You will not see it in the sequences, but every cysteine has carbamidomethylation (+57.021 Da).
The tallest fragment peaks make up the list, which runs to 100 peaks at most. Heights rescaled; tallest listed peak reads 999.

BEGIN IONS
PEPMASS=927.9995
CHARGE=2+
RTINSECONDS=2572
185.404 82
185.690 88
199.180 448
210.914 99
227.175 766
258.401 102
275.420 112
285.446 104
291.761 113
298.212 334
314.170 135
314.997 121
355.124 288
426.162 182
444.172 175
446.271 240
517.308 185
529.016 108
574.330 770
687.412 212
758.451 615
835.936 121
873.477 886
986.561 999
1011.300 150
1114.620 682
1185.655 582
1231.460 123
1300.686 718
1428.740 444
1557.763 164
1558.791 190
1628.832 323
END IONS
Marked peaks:
mz,ion
446.271,y4
517.308,y5
574.330,y6
687.412,y7
758.451,y8
873.477,y9
986.561,y10
1114.620,y11
1185.655,y12
1300.686,y13
1428.740,y14
1628.832,y16
227.175,b2
298.212,b3
199.180,a2
314.170,int LAE
444.172,int AEQD
Likeliest peptide: ILAEQDAQLDALGASIAR, confident
PTMs: none; Calculated monoisotopic mass: 1853.9847 Da; Intensity explained: 80%; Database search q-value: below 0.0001; Protein: t-SNARE coiled-coil homology domain-containing protein (CTHT_0004340, G0RZV4); Location: 201-218; Neutral mass: 1853.984 Da; Order taken from the database: S15-R18

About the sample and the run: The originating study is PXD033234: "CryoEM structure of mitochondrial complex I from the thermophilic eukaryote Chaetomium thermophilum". The sample analysed here came from Thermochaetoides thermophila. Recorded for this sample: material: purified mitochondrial complex I. Digest: trypsin. For these measurements the instrument was Orbitrap Fusion Lumos and fragmentation was done by HCD.